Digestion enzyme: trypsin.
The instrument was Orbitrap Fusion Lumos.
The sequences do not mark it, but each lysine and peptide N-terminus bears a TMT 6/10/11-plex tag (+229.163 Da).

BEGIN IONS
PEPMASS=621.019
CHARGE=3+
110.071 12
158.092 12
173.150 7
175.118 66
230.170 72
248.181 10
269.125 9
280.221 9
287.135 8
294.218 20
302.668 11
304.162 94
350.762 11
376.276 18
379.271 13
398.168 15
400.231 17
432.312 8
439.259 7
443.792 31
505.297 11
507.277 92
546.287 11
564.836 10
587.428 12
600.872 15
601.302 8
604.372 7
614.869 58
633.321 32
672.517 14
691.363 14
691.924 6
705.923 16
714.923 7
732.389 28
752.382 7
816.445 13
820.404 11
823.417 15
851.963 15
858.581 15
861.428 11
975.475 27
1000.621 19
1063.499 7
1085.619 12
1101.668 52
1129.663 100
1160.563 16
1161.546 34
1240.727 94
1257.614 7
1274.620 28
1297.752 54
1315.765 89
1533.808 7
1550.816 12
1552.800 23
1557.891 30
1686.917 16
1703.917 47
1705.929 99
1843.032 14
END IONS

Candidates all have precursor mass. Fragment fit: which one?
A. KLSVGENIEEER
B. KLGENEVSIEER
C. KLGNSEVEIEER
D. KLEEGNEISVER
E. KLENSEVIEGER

Which one? B, KLGENEVSIEER.

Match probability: 0.99
Assigned peaks: {"158.092": "y1-NH3+", "175.118": "y1+", "230.170": "intact tag", "287.135": "y2-NH3+", "294.218": "b1++", "304.162": "y2+", "350.762": "b2++", "379.271": "b3++", "443.792": "b4++", "546.287": "y4+", "587.428": "b1+", "614.869": "b7++", "633.321": "y5+", "672.517": "a2+", "705.923": "b9-H2O++", "714.923": "b9++", "732.389": "y6+", "861.428": "y7+", "975.475": "y8+", "1000.621": "b5+", "1101.668": "a6+", "1129.663": "b6+", "1161.546": "y10+", "1274.620": "y11+", "1297.752": "b8-H2O+", "1315.765": "b8+", "1557.891": "b10+"}